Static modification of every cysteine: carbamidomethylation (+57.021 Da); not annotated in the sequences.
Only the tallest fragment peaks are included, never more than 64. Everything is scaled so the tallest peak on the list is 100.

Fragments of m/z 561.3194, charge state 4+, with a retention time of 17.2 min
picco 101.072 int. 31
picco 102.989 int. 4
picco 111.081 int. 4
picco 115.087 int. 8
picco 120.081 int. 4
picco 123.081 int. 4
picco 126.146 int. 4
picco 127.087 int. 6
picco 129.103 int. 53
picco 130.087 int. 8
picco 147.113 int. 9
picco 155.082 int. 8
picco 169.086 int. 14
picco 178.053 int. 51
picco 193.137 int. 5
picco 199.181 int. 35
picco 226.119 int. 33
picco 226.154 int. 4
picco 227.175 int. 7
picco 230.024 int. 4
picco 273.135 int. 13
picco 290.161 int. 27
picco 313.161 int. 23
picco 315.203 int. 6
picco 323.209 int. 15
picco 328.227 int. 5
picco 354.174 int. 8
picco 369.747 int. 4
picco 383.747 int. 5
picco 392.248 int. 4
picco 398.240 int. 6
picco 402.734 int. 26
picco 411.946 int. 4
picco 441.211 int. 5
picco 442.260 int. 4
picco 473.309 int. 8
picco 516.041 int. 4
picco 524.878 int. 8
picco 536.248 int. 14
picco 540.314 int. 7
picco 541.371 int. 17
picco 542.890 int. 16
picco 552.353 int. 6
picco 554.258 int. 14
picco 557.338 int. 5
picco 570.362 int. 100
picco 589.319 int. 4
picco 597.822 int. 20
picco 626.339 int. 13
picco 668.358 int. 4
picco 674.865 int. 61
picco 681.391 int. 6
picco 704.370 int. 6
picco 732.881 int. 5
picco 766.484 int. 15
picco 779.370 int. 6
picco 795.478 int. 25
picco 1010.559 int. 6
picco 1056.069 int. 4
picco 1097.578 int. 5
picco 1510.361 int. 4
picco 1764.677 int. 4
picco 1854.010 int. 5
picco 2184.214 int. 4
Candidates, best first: {"LLKVSPQQPGPSGSAPQPPKTK": "almost certain, 99%"}
Chemical formula: C100H168N28O30 | Theoretical neutral mass: 2241.2481 Da | Matched intensity: 59% | Bond coverage: 10 of 21 | Protein: Axonemal dynein light intermediate polypeptide 1 (DNALI1, O14645) | Position in protein: 30-51 | Protein's organism: Homo sapiens | Neutral mass: 2241.248 Da | Order not shown by the fragments: K3-S5, P6-Q7, G10-S12, G13-A15, P16-Q17, P19-T21
Ion assignments:
570.362,y5
674.865,y14^2
129.103,y1-18
199.181,a2
226.119,PQ internal
101.072,Q immonium
795.478,y7
541.371,b5
766.484,b7
323.209,PPK internal
626.339,y13^2
147.113,y1
354.174,PQQ internal
155.082,PG internal
130.087,y1-17
473.309,y4
227.175,b2
127.087,PG-28 internal
681.391,y6-17
552.353,y5-18
315.203,KVS internal
398.240,y7^2
1010.559,y10
441.211,SPQQ internal
383.747,b7^2
589.319,y12-17^2
226.154,PK internal

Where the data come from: The analysed material came from Homo sapiens. Conditions of this sample: material: ejaculated spermatozoa. Cleaved with trypsin. Fragmentation | HCD.